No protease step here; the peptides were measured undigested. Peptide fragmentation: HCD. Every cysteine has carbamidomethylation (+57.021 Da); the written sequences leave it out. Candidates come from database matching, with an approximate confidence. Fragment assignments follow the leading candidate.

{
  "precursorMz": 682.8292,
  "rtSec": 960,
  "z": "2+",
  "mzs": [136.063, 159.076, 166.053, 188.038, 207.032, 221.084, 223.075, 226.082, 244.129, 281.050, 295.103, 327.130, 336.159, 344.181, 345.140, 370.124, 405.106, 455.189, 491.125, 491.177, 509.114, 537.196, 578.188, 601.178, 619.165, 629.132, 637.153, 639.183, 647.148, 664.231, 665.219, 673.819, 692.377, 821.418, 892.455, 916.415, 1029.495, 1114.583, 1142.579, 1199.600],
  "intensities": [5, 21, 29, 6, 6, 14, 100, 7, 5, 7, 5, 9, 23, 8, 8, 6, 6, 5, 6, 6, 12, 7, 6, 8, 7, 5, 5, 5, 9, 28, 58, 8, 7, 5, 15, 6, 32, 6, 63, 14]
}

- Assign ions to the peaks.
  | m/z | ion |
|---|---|
| 159.076 | y2-CH4SO |
| 166.053 | y1 |
| 223.075 | y2 |
| 226.082 | b2-H2O |
| 327.130 | b3-H2O |
| 336.159 | y3 |
| 345.140 | b3 |
| 455.189 | b4-H2O |
| 673.819 | parent-H2O^2 |
| 692.377 | y6 |
| 821.418 | y7 |
| 892.455 | y8 |
| 916.415 | b8 |
| 1029.495 | b9 |
| 1114.583 | a10 |
| 1142.579 | b10 |
| 1199.600 | b11 |

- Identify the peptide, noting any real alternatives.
  (+42.01)-SNTQAERSIIGM(+15.99)
Match confidence: near certain, 99%